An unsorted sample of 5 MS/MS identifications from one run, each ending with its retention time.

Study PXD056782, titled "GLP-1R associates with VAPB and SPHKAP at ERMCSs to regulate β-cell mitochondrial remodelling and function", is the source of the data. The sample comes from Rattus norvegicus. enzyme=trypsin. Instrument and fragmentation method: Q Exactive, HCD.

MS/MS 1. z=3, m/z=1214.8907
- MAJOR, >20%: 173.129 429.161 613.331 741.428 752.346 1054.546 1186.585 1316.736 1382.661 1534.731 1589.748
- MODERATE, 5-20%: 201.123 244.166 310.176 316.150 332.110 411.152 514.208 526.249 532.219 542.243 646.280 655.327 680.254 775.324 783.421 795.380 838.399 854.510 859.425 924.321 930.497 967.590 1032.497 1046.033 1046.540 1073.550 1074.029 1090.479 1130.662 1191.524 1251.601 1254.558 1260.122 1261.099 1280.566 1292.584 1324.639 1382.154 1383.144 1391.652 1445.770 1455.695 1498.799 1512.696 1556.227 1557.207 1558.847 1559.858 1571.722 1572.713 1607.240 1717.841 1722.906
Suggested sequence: SIDDTSNFDEFPESDILKPTVTTSNHPETDYK
Certainty: 99%
Other possibilities: none in contention
Interpreted peaks: y2 (310.18); y4 (526.25); y6 (752.35); y9 (1090.48); y10 (1191.52); y11 (1292.58); y12 (1391.65); y14 (1589.75); y14(2+) (795.38); y15 (1717.84); y15(2+) (859.43); y19(2+) (1073.55); y21(2+) (1186.59); y22(2+) (1260.12); y23(2+) (1324.64); y24(2+) (1382.15); y25(2+) (1455.70); y26(2+) (1512.70); y27(2+) (1556.23); b2 (201.12); b3 (316.15); b5 (532.22); y14-H2O (1571.72); y14-NH3 (1572.71); y22-NH3(2+) (1251.60); b5-H2O (514.21); a2 (173.13); int. DDT (332.11); int. PESD (429.16); int. PESDI (542.24); int. PESDIL (655.33); y24(2+)+i (1382.66)
Retention time: 84.8 min

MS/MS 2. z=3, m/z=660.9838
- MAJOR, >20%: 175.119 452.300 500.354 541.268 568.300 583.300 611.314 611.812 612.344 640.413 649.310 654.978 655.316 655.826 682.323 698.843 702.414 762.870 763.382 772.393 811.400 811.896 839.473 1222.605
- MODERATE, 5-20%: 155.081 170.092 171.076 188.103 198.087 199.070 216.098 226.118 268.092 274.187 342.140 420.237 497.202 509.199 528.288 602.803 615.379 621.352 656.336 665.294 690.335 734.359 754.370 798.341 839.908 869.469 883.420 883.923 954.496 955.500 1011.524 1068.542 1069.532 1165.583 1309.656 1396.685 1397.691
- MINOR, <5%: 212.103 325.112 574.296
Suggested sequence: QSSGPGASSGPGGDHSDLIVR
Certainty: 99%
Other possibilities: none in contention
Interpreted peaks: y1 (175.12); y2 (274.19); y4 (500.35); y5 (615.38); y6 (702.41); y7 (839.47); y7(2+) (420.24); y8 (954.50); y9 (1011.52); y10 (1068.54); y11 (1165.58); y11(2+) (583.30); y12 (1222.61); y12(2+) (611.81); y13 (1309.66); y13(2+) (655.32); y14 (1396.69); y14(2+) (698.84); y15(2+) (734.36); y16(2+) (762.87); y17(2+) (811.40); y18(2+) (839.91); y19(2+) (883.42); b2 (216.10); y11-H2O(2+) (574.30); y12-H2O(2+) (602.80); y14-NH3(2+) (690.34); y16-NH3(2+) (754.37); b2-H2O (198.09); b2-NH3 (199.07); b4-H2O (342.14); b6-NH3 (497.20); b10-H2O (798.34); a2 (188.10); p-H2O(3+) (654.98); int. GP (155.08); int. GPG (212.10); int. PGA (226.12); y17(2+)+i (811.90); y19(2+)+i (883.92); y8+i (955.50); y14+i (1397.69)
Retention time: 50.2 min

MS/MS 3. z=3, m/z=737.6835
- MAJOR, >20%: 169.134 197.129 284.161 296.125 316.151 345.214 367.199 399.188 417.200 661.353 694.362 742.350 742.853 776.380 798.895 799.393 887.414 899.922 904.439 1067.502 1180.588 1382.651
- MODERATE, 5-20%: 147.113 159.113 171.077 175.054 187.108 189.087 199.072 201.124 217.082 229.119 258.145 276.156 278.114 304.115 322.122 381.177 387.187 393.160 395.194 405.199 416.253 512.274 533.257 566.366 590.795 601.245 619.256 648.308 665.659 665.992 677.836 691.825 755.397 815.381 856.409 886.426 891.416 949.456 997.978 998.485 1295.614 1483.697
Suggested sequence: ESPVSDLTSDLYQDKQEEK
Certainty: 99%
Other possibilities: none in contention
Interpreted peaks: y1 (147.11); y2 (276.16); y3 (405.20); y4 (533.26); y5 (661.35); y6 (776.38); y7 (904.44); y8 (1067.50); y9 (1180.59); y9(2+) (590.80); y10 (1295.61); y10(2+) (648.31); y11 (1382.65); y11(2+) (691.83); y12 (1483.70); y12(2+) (742.35); y13(2+) (798.90); y14(2+) (856.41); y15(2+) (899.92); y16(2+) (949.46); y17(2+) (997.98); y17(3+) (665.66); b2 (217.08); y2-H2O (258.15); y3-H2O (387.19); y7-H2O (886.43); y7-NH3 (887.41); y15-NH3(2+) (891.42); b2-H2O (199.07); b3-H2O (296.13); b4-H2O (395.19); a2 (189.09); int. VS-CO (159.11); int. PV-CO (169.13); int. VS (187.11); int. PV (197.13); int. DL-CO (201.12); int. DL (229.12); int. SPV (284.16); int. TSD (304.12); int. SDL (316.15); int. PVSD (399.19); int. SDLT (417.20); int. PVSDL (512.27); y17(3+)+i (665.99); y12(2+)+i (742.85); y13(2+)+i (799.39); y17(2+)+i (998.49)
Retention time: 75.1 min

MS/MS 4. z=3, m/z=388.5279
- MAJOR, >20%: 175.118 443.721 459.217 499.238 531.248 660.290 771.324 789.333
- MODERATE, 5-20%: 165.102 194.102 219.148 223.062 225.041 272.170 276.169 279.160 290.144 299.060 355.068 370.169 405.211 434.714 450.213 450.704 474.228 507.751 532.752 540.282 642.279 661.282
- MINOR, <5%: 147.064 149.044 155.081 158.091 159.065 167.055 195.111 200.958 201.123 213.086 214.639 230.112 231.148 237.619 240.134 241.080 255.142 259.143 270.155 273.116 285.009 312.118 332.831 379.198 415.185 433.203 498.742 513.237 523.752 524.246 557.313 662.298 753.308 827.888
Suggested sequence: VFKEEGSPDR
Certainty: 99%
Other possibilities: none in contention
Interpreted peaks: y1 (175.12); y2 (290.14); y3(2+) (194.10); y4 (474.23); y4(2+) (237.62); y5 (531.25); y6 (660.29); y7 (789.33); y8(2+) (459.22); y9(2+) (532.75); y1-NH3 (158.09); y2-NH3 (273.12); y3-NH3 (370.17); y5-H2O (513.24); y6-H2O (642.28); y7-H2O (771.32); y8-H2O(2+) (450.21); y8-NH3(2+) (450.70); y9-H2O(2+) (523.75); a2 (219.15); int. PD (213.09); int. FK (276.17); int. FKE (405.21)
Retention time: 34.8 min

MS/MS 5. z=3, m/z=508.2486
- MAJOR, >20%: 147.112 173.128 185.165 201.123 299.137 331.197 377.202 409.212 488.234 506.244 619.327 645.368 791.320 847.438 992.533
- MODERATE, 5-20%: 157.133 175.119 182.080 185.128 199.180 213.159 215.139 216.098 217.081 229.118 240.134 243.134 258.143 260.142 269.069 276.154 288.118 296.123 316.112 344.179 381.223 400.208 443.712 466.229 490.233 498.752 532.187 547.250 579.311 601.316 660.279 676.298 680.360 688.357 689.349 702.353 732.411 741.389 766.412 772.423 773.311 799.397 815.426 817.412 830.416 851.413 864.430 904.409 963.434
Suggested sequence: MKSEAEDILETEK
Certainty: 99%
Other possibilities: none in contention
Interpreted peaks: y1 (147.11); y2 (276.15); y3 (377.20); y4 (506.24); y5 (619.33); y6 (732.41); y7 (847.44); b2 (260.14); b5 (547.25); b6 (676.30); b7 (791.32); b8 (904.41); y2-H2O (258.14); y4-H2O (488.23); y5-H2O (601.32); y7-NH3 (830.42); b7-H2O (773.31); int. DI-CO (201.12); int. LE-CO (215.14); int. SE (217.08); int. DI (229.12); int. LE (243.13); int. SEA (288.12); int. AED (316.11); int. LET (344.18)
Retention time: 55.9 min